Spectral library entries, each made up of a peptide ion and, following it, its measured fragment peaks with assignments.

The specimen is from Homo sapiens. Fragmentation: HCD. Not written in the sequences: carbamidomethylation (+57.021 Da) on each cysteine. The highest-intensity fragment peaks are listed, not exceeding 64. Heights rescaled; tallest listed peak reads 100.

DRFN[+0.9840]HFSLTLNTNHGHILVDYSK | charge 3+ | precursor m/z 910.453
Mz 101.071 Int 10
Mz 110.071 Int 62 = immonium H
Mz 115.087 Int 20
Mz 120.081 Int 22 = immonium F
Mz 129.102 Int 53 = y1-H2O
Mz 130.065 Int 20
Mz 130.086 Int 27 = y1-NH3
Mz 136.075 Int 45 = immonium Y
Mz 143.118 Int 20
Mz 147.113 Int 48 = y1
Mz 157.133 Int 10
Mz 159.091 Int 15
Mz 175.119 Int 18
Mz 185.128 Int 20
Mz 195.088 Int 33 = int HG
Mz 204.080 Int 18
Mz 215.048 Int 22
Mz 216.134 Int 13 = y2-H2O
Mz 232.075 Int 43
Mz 234.144 Int 52 = y2
Mz 255.108 Int 10 = b2-NH3
Mz 272.171 Int 19
Mz 355.161 Int 18
Mz 397.207 Int 37 = y3
Mz 419.202 Int 17 = b3
Mz 444.196 Int 12 = b7-H2O^2
Mz 453.201 Int 13 = b7^2
Mz 512.234 Int 30 = y4
Mz 534.230 Int 100 = b4
Mz 551.262 Int 17 = b9-H2O^2
Mz 611.301 Int 11 = y5
Mz 660.329 Int 11
Mz 699.377 Int 70
Mz 714.338 Int 20
Mz 724.389 Int 21 = y6
Mz 739.905 Int 15
Mz 740.398 Int 17
Mz 765.369 Int 17
Mz 778.387 Int 11
Mz 812.464 Int 26
Mz 837.456 Int 10 = y7
Mz 850.395 Int 12
Mz 878.923 Int 15
Mz 904.779 Int 24 = parent-NH3^3
Mz 926.424 Int 20
Mz 932.939 Int 10
Mz 938.424 Int 13 = b16-NH3^2
Mz 940.521 Int 18
Mz 946.945 Int 16 = b16^2
Mz 947.439 Int 27 = b16^2 M+1
Mz 964.929 Int 11
Mz 989.474 Int 10
Mz 1003.996 Int 13
Mz 1011.564 Int 28
Mz 1031.566 Int 16 = y9
Mz 1060.014 Int 12 = b18^2
Mz 1060.533 Int 16
Mz 1085.496 Int 11
Mz 1098.552 Int 11 = y19^2
Mz 1109.542 Int 10 = b19^2
Mz 1124.639 Int 14
Mz 1167.068 Int 18 = b20^2
Mz 1198.028 Int 11
Mz 1478.783 Int 18
Estimated probability: 98%

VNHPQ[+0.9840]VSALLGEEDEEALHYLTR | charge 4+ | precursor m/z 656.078
Mz 187.071 Int 10 = int GE
Mz 199.181 Int 9
Mz 201.123 Int 9
Mz 245.077 Int 8 = int ED
Mz 276.168 Int 8 = y2
Mz 322.161 Int 7
Mz 351.176 Int 13 = b3
Mz 374.120 Int 7 = int EED
Mz 389.251 Int 12 = y3
Mz 416.226 Int 16
Mz 417.708 Int 7 = b8^2
Mz 501.772 Int 6 = y8^2
Mz 546.265 Int 7
Mz 552.314 Int 25 = y4
Mz 557.290 Int 5 = y9-H2O^2
Mz 558.937 Int 5 = y14^3
Mz 566.293 Int 10 = y9^2
Mz 623.807 Int 14 = y10^2
Mz 634.327 Int 5
Mz 635.327 Int 28
Mz 643.316 Int 10
Mz 676.344 Int 10 = b6
Mz 679.324 Int 10 = y11-H2O^2
Mz 688.328 Int 23 = y11^2
Mz 689.373 Int 44 = y5
Mz 717.337 Int 7
Mz 734.397 Int 15
Mz 743.847 Int 5 = y12-H2O^2
Mz 744.347 Int 6 = y12-H2O^2 M+1
Mz 745.356 Int 10 = b7-H2O
Mz 752.849 Int 12 = y12^2
Mz 763.378 Int 10 = b7
Mz 772.356 Int 8 = y13-H2O^2
Mz 781.359 Int 100 = y13^2
Mz 802.455 Int 30 = y6
Mz 803.370 Int 10
Mz 806.411 Int 6 = a8
Mz 816.398 Int 21 = b22^3
Mz 831.446 Int 39
Mz 833.435 Int 11
Mz 834.411 Int 50 = b8
Mz 837.899 Int 26 = y14^2
Mz 847.482 Int 8
Mz 848.430 Int 6
Mz 862.400 Int 12
Mz 873.496 Int 25 = y7
Mz 894.475 Int 6
Mz 916.458 Int 23
Mz 919.488 Int 6
Mz 922.461 Int 5
Mz 930.471 Int 5 = b9-NH3
Mz 946.518 Int 8
Mz 947.495 Int 57 = b9
Mz 949.516 Int 7
Mz 981.519 Int 9
Mz 1002.540 Int 16 = y8
Mz 1009.468 Int 7
Mz 1010.410 Int 6
Mz 1029.541 Int 11
Mz 1110.569 Int 8
Mz 1131.580 Int 7 = y9
Mz 1246.612 Int 11 = y10
Mz 1247.596 Int 5
Mz 1375.654 Int 5 = y11
Estimated probability: 95%